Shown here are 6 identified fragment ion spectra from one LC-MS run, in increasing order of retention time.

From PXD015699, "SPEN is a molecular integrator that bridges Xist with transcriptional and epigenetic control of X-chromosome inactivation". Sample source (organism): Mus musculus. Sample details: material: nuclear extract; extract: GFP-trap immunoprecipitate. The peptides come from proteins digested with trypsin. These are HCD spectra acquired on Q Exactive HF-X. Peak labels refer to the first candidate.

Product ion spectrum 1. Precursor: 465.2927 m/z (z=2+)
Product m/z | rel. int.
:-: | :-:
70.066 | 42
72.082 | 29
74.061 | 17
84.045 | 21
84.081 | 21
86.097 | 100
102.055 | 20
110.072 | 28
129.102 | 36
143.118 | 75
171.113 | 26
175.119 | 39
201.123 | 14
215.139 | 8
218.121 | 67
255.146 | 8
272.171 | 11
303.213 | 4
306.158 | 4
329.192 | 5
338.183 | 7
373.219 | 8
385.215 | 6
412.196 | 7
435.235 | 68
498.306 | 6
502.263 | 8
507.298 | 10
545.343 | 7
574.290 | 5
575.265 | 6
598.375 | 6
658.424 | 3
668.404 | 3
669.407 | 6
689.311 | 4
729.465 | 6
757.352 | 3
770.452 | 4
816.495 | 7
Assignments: imm L/I (86.097), y1 (175.119), imm E-H2O (84.045), imm K-NH3 (84.081), imm E (102.055), b2 (201.123), y7 (816.495), y4 (545.343), y6 (729.465), y2 (303.213), y5 (658.424)
Best candidate: ISAIIEKR (99%)
Formula: C41H76N12O12
Bonds covered: 6 of 7
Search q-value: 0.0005
Stretches of unproven order: I5-E6

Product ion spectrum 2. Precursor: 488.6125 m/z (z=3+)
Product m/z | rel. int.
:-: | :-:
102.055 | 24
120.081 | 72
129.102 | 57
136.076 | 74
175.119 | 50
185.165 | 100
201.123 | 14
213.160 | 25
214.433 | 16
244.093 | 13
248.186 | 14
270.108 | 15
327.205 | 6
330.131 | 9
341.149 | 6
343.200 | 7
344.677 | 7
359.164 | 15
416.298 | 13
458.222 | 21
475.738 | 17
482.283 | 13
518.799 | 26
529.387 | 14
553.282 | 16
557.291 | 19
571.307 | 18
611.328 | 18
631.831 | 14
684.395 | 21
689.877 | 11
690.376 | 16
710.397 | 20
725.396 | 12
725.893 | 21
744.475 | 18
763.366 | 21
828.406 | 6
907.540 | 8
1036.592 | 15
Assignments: imm Y (136.076), y1-H2O (129.102), b4 (458.222), b5 (557.291), y6 (744.475), y4 (529.387), y3 (416.298), y7 (907.540), b3 (343.200)
Best candidate: KDVDVYSQILRK (99%)
Formula: C65H110N18O20
Bonds covered: 6 of 11
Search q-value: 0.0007
Stretches of unproven order: K1-V3, S7-Q8, L10-K12

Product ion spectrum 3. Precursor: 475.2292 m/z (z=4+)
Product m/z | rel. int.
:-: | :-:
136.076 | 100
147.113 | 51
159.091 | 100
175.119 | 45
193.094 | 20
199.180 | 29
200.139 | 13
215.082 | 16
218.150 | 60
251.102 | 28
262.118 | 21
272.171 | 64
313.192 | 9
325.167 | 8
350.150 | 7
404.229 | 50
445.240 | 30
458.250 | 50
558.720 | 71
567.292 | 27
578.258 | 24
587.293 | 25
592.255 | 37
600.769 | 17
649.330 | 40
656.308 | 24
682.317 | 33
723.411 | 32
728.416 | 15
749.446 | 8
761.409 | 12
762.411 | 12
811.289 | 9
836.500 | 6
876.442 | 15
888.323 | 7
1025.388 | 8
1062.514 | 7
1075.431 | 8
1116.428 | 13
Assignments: imm W (159.091), y2 (272.171), y3 (458.250), y1 (175.119), b9++ (592.255), y4 (587.293), b10++ (656.308)
Best candidate: (-17.03)-QREWDREAEKEWPR (90%)
Formula: C83H120N26O26
Bonds covered: 5 of 13
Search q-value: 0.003
Stretches of unproven order: Q1-E9
Probably co-isolated: GTFHDDRDDGVDYWAK [z=4] - y1 (147.113), y2 (218.150), y3 (404.229), y4 (567.292), y5 (682.317), b10 (1116.428)

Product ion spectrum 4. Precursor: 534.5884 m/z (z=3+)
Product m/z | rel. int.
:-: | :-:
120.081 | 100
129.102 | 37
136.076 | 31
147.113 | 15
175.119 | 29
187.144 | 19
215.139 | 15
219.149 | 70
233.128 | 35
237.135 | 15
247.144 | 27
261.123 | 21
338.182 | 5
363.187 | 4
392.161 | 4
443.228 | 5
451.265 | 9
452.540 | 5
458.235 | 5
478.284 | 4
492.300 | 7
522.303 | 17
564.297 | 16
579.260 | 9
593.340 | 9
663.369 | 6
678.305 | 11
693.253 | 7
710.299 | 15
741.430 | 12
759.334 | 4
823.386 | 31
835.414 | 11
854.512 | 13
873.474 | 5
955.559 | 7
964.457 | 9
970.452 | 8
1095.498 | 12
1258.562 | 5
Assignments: imm F (120.081), a2 (219.149), y1-H2O (129.102), int. PY-CO (233.128), imm Y (136.076), b2 (247.144), int. PY (261.123), y5 (564.297), y1 (147.113), y10 (1095.498), y12++ (678.305), y8 (835.414), y9 (964.457), int. PYMEGD (693.253), y6 (663.369), y11 (1258.562), y12+++ (452.540), int. PYM (392.161)
Best candidate: VFPYMEGDVSSKDK (99%)
Formula: C71H108N16O24S
Bonds covered: 8 of 13
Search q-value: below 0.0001
Stretches of unproven order: V1-F2, G7-D8, S10-D13

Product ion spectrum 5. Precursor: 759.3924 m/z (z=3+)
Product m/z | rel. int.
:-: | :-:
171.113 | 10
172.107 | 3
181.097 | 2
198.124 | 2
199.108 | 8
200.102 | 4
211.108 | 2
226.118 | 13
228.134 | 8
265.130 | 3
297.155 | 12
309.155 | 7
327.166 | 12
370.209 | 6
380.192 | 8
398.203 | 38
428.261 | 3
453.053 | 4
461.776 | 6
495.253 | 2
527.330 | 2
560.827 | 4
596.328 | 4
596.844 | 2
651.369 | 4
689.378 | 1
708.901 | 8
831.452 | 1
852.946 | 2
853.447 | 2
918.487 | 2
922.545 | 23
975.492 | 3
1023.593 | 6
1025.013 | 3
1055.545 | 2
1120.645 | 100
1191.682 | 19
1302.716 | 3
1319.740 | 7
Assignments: b2 (228.134), y19++ (975.492), y20++ (1025.013), y10 (918.487), b2-NH3 (211.108), y17++ iso1 (853.447), y11 (1055.545), y17++ (852.946), y9 (831.452)
Best candidate: VQVNMWAAHALHSGVAGADTLK (90%)
Formula: C100H158N30O29S
Bonds covered: 6 of 21
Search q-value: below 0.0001
Stretches of unproven order: V1-Q2, N4-M5, W6-L11, G14-K22

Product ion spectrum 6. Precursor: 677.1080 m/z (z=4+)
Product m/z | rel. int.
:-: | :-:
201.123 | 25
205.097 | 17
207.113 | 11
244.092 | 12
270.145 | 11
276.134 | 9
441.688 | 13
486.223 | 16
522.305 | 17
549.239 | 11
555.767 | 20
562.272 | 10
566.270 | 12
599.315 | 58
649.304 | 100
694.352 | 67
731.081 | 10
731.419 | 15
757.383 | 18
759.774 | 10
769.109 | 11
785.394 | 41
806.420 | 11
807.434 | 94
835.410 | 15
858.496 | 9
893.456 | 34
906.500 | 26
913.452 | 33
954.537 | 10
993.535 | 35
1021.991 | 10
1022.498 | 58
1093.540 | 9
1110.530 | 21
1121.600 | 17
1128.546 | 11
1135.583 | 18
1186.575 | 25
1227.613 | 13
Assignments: y9 (1022.498), y8 (893.456), b2 (201.123), y10 (1135.583), y7 (806.420), b3-H2O (270.145), b8 (858.496)
Best candidate: LSSLLKESLNLEDQIESDSSELKK (90%)
Formula: C115H197N29O45
Bonds covered: 6 of 23
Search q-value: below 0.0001
Stretches of unproven order: L1-S2, S3-S8, L9-Q14, D18-K24